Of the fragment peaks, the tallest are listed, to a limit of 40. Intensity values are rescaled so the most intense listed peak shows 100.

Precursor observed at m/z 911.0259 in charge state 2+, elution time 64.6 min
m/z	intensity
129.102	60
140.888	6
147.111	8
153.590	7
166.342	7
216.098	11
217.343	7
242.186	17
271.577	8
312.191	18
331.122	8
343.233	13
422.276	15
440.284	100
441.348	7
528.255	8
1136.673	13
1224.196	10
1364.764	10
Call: IKNTDIVQELNLPPVK
Estimated confidence: probable
Formula: C82H141N21O25
Calculated monoisotopic mass: 1820.0407 Da
Mass error: -1.9 ppm
Matched intensity: 77%
Bonds covered: 6 of 15
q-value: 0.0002
Species: Nitrospira moscoviensis
Observed mass: 1820.037 Da
Peak assignments:
| m/z | ion |
|---|---|
| 147.111 | y1 |
| 343.233 | y3 |
| 440.284 | y4 |
| 1136.673 | y10 |
| 1364.764 | y12 |
| 242.186 | b2 |
| 129.102 | y1-H2O |
| 422.276 | y4-H2O |
| 216.098 | int NT |
| 331.122 | int NTD |

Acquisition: This sample is of Nitrospira moscoviensis origin. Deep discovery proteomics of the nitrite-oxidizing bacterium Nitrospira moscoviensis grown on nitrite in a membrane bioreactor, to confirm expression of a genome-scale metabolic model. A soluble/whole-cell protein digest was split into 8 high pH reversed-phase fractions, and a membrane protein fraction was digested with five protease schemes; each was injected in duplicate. The enzyme used for digestion was trypsin. The instrument used was Q Exactive.